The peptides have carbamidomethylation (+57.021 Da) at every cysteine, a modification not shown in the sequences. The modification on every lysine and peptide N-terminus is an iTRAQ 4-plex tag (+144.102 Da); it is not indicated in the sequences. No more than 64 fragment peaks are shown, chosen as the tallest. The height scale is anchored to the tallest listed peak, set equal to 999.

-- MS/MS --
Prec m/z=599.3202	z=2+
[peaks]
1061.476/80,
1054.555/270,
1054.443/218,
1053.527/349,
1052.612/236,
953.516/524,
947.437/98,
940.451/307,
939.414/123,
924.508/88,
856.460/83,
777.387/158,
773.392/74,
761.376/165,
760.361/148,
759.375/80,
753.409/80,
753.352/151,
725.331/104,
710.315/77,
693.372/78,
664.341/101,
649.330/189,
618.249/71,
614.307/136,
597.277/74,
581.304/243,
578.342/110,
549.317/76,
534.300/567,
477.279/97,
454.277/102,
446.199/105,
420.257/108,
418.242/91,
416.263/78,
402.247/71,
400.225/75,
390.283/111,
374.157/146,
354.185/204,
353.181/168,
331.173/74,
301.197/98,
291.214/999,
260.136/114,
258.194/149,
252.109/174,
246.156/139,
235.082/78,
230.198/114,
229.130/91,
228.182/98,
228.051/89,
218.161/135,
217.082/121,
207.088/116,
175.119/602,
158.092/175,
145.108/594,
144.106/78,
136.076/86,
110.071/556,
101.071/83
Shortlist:
- LYQDGGEK [0.99]
PTMs: only the fixed ones
Molecular formula: C47[13C]6H84N12[15N]2O17
Calculated mass: 1196.6281 Da
Matched intensity: 34%
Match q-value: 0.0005
From protein: Oxidoreductase-like domain-containing protein 1 (Oxld1, Q9CR10)
Order not shown by the fragments: none
Peak assignments:
101.071 Imm-Q
136.076 Imm-Y
145.108 whole tag
230.198 a1
258.194 b1
291.214 y1
402.247 y2-H2O
420.257 y2
477.279 y3
534.300 y4
549.317 b3
649.330 y5
664.341 b4
759.375 y6-H2O
777.387 y6
940.451 y7

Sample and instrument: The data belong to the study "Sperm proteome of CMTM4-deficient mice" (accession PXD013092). Organism of origin: Mus musculus. The sample: material: sperm; itraq mix: Cmtm4 knockout and wild type. Proteins were subjected to digestion with trypsin. Tandem mass spectra were obtained on Q Exactive.